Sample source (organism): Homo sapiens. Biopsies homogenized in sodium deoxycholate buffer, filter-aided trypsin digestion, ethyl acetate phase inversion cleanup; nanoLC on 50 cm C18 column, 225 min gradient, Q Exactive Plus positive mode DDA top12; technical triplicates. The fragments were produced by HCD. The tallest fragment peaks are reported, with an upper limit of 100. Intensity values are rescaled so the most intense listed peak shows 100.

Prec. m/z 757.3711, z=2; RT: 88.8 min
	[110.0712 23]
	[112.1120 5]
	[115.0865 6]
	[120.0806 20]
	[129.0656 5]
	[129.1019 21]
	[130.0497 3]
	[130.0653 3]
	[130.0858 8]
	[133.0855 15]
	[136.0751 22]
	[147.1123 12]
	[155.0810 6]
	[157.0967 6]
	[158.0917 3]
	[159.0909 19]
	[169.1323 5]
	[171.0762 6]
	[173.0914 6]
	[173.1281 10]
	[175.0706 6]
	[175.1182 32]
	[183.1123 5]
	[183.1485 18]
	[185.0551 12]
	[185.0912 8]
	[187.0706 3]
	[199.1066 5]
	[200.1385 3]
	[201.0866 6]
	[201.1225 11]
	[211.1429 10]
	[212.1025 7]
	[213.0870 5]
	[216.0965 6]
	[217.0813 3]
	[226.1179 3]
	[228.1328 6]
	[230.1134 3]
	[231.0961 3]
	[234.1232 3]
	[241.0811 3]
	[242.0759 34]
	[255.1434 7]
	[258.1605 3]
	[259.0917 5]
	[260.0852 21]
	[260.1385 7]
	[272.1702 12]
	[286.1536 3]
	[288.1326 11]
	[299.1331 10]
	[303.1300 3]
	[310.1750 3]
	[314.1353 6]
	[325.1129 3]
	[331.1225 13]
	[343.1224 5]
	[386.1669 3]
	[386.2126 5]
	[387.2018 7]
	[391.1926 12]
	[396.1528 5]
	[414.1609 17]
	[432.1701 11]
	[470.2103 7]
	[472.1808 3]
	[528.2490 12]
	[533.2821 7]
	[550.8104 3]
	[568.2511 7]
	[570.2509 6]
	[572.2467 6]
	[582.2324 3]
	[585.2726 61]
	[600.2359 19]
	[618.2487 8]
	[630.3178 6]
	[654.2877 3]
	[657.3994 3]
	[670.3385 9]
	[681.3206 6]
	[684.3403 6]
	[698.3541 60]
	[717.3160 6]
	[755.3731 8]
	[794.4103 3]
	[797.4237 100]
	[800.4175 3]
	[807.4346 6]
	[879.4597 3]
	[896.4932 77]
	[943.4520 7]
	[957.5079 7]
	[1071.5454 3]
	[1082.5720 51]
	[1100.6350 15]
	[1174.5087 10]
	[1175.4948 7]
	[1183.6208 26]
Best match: (+42.01)-C(+57.02)GATWVVLGHSER - highly likely, 90%
Mods: acetylation on the N-terminus and carbamidomethylation on C1 | From protein: Triosephosphate isomerase (TPI1, P60174) | Position in protein: 87-99 | Taxon: Homo sapiens | Measured neutral mass: 1512.728 Da
Peak identities: 110.0712: immonium H; 129.0656: internal GA; 155.0810: internal AT-H2O; 158.0917: y1-NH3; 159.0909: immonium W; 173.0914: internal AT; 175.1182: y1; 212.1025: internal GAT-H2O; 217.0813: internal SE; 230.1134: internal GAT; 260.1385: internal TW-CO; 286.1536: y2-H2O; 288.1326: internal TW; 387.2018: internal TWV; 391.1926: y3; 528.2490: y4; 568.2511: y5-NH3; 585.2726: y5; 698.3541: y6; 797.4237: y7; 879.4597: y8-NH3; 896.4932: y8; 1082.5720: y9; 1183.6208: y10